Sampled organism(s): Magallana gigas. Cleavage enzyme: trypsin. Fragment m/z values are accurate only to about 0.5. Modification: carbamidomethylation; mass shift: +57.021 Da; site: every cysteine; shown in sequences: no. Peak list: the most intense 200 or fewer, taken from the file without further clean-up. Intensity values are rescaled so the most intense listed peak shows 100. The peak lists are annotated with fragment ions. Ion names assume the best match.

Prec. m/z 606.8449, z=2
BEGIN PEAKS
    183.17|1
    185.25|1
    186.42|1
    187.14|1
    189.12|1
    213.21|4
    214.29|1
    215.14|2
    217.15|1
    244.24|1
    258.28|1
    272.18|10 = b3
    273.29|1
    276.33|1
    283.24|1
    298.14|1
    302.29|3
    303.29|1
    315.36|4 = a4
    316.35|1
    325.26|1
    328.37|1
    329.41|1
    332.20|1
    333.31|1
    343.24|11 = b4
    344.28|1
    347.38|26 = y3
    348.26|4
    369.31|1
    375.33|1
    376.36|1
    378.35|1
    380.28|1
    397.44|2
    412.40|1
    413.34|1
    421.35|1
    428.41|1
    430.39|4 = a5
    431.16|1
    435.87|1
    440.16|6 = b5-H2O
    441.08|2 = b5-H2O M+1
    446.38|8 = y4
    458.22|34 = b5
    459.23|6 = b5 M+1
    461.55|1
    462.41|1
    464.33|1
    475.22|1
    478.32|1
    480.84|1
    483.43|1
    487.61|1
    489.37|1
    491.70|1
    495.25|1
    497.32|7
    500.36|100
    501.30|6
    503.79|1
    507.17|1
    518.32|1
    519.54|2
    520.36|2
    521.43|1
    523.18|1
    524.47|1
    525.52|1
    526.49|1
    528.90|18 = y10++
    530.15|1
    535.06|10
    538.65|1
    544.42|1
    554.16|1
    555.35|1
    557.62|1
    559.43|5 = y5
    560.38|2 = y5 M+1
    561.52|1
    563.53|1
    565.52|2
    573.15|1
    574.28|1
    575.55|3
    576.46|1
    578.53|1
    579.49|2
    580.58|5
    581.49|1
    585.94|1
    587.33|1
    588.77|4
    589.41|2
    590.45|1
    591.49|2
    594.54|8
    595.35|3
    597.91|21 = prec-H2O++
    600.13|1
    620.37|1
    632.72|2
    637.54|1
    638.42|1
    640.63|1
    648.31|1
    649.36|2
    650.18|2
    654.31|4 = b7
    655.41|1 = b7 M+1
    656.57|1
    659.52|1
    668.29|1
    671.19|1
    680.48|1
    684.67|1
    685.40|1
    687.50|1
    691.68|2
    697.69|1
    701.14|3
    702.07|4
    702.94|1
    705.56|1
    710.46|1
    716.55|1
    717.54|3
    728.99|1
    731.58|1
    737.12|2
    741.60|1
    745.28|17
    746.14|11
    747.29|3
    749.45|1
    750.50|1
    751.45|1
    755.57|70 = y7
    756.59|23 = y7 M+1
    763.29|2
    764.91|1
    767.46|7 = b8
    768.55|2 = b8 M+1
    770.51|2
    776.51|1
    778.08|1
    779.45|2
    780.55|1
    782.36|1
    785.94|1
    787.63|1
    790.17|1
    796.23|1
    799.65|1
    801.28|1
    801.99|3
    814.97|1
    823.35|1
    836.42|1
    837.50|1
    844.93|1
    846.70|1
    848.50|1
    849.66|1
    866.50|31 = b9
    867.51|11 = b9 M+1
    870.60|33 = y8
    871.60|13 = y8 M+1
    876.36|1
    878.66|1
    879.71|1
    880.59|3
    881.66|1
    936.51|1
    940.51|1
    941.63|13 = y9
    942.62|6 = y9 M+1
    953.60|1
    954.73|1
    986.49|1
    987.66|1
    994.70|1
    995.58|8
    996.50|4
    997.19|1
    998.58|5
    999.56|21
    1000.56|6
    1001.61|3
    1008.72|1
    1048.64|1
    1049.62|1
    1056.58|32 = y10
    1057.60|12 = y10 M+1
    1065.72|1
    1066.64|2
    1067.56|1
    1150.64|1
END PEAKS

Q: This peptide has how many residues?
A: It has 12 residues.

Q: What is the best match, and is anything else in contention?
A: GVDADPVLVSLK
Estimated confidence: 99%

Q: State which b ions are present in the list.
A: b3, b4, b5, b7, b8 and b9.

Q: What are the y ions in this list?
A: y3, y4, y5, y7, y8, y9 and y10.

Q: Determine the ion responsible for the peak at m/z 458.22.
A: Identity of m/z 458.22: b5 - the first 5 residues (GVDAD), charge 1+.

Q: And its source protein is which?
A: Coronin (CGI_10025126, K1QRW4), residues 385 to 396 (shared; other genes: 2).